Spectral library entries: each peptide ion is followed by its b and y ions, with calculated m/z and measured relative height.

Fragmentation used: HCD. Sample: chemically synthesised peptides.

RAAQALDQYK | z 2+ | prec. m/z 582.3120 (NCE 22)
147.113 291 y1
299.183 40 b3
310.176 270 y2
363.698 63 b7^2+
427.241 57 b4
427.728 81 b8^2+
438.235 662 y3
498.278 63 b5
509.259 104 b9^2+
553.262 136 y4
611.362 214 b6
726.389 999 b7
854.448 530 b8
1007.516 34 y9
1017.511 480 b9

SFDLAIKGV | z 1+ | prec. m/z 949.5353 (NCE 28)
235.108 25 b2
303.203 538 y3
350.135 288 b3
416.287 206 y4
463.219 241 b4
487.324 89 y5
534.256 999 b5
600.408 79 y6
647.340 253 b6
715.435 24 y7
775.435 24 b7
832.456 181 b8

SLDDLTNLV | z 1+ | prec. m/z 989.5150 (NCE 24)
316.150 28 b3
431.177 58 b4
446.261 108 y4
544.261 136 b5
645.309 197 b6
674.372 21 y6
759.352 216 b7
872.436 999 b8

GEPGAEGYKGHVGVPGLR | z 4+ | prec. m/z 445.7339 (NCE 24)
175.119 10 y1
187.071 106 b2
221.642 77 y4^2+
271.176 3 y5^2+
345.224 8 y3
349.221 7 y7^2+
413.903 7 y12^3+
417.751 6 y8^2+
442.277 148 y4
480.597 7 y14^3+
499.604 34 y15^3+
510.309 4 y10^2+
531.955 999 y16^3+
541.346 6 y5
598.367 51 y6
620.352 35 y12^2+
684.873 16 y13^2+
697.436 20 y7
720.391 21 y14^2+
748.902 48 y15^2+

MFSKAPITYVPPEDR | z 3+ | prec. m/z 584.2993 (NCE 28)
175.119 44 y1
258.624 12 y4^2+
279.116 34 b2
290.146 27 y2
307.151 400 y5^2+
331.670 8 b6^2+
356.685 15 y6^2+
366.148 5 b3
388.212 3 b7^2+
419.188 7 y3
438.736 23 b8^2+
494.243 9 b4
516.241 122 y4
520.268 53 b9^2+
565.280 31 b5
569.802 8 b10^2+
593.809 2 y10^2+
613.294 999 y5
629.327 2 y11^2+
662.333 7 b6
693.375 5 y12^2+
712.362 70 y6
736.891 24 y13^2+
775.417 29 b7
810.425 16 y14^2+
875.426 42 y7
876.465 117 b8
976.473 19 y8
1039.528 161 b9
1138.597 36 b10
1186.610 9 y10
1257.647 2 y11

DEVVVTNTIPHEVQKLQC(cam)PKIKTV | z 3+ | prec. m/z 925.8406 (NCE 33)
110.071 20 Imm-H
118.086 14 y1
219.134 25 y2
245.077 999 b2
344.145 848 b3
347.229 82 y3
443.214 295 b4
460.313 22 y4
542.282 36 b5
643.330 15 b6
685.461 78 y6
785.953 25 y13^2+
845.491 36 y7
854.482 38 y14^2+
903.009 465 y15^2+
959.551 43 y16^2+
973.550 20 y8
1010.075 32 y17^2+
1067.096 49 y18^2+
1086.634 63 y9
1117.620 180 y19^2+
1167.154 119 y20^2+
1214.729 32 y10
1216.688 61 y21^2+
1441.856 20 y12

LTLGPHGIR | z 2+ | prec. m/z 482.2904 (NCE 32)
175.119 116 y1
215.139 353 b2
241.645 103 y4^2+
288.203 28 y2
290.172 249 y5^2+
318.682 490 y6^2+
345.224 188 y3
375.224 620 y7^2+
385.245 28 b4
425.748 433 y8^2+
482.283 552 y4
482.297 552 b5
579.336 446 y5
636.358 999 y6
676.378 17 b7
749.442 719 y7
789.462 6 b8
850.489 227 y8

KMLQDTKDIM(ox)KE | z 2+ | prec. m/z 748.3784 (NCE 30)
148.060 95 y1
260.143 175 b2
276.155 777 y2
373.227 215 b3
423.191 348 y3
501.285 93 b4
536.275 189 y4
562.269 43 y9^2+
610.804 210 b10^2+
616.312 300 b5
618.811 380 y10^2+
651.302 151 y5
674.852 999 b11^2+
684.331 484 y11^2+
717.360 50 b6
779.397 63 y6
845.455 146 b7
880.444 292 y7
960.482 282 b8
995.471 228 y8
1073.566 259 b9
1123.530 209 y9
1220.601 278 b10
1236.614 207 y10
1367.655 100 y11